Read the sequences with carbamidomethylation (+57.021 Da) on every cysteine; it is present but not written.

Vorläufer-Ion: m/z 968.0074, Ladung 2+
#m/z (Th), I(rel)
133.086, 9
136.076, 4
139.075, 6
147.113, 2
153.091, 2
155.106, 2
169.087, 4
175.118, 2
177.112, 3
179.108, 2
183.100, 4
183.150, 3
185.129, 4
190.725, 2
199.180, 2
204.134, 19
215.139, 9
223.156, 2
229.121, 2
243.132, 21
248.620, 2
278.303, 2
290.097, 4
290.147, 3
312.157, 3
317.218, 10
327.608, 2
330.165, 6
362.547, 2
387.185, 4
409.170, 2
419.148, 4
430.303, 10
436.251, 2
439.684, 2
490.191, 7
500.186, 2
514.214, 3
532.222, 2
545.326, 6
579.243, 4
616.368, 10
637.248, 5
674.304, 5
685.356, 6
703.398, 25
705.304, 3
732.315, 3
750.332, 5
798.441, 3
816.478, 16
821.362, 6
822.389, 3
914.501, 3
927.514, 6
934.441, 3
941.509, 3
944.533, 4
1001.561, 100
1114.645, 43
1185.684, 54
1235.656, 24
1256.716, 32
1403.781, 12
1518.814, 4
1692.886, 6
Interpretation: LESSDFAALGQLSADLLGK
Confidence: very high, 99%
PTMs: none; Monoisotopic mass: 1933.9997 Da; Mass error: +0.3 ppm; Share of listed intensity explained: 76%; Cleavages seen: 17 of 18; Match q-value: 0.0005; Neutral mass: 1934.000 Da; Stretches of unproven order: L1-E2
Peaks accounted for:
1001.561 → y10
1185.684 → y12
1114.645 → y11
1256.716 → y13
703.398 → y7
243.132 → b2
204.134 → y2
816.478 → y8
1403.781 → y14
616.368 → y6
317.218 → y3
430.303 → y4
215.139 → a2
545.326 → y5
1692.886 → y17
330.165 → b3
927.514 → y9-NH3
821.362 → b8
750.332 → b7
944.533 → y9
387.185 → LSAD internal
290.097 → SSD internal
185.129 → AL internal
1518.814 → y15
290.147 → FAA internal
732.315 → b7-H2O
934.441 → b9
514.214 → b5-H2O
312.157 → b3-H2O
532.222 → b5
147.113 → y1

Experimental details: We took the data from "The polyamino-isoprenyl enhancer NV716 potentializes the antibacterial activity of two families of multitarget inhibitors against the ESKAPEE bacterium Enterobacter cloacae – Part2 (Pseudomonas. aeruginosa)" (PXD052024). The biological source of the sample is Pseudomonas aeruginosa BWHPSA046. Experimental condition: strain: PAO1; material: total cell lysate; extract: streptavidin enrichment of desthiobiotin-clicked proteins. Enzyme: trypsin. Recorded on Q Exactive Plus. Note that fragments of known charge are reported as if singly charged.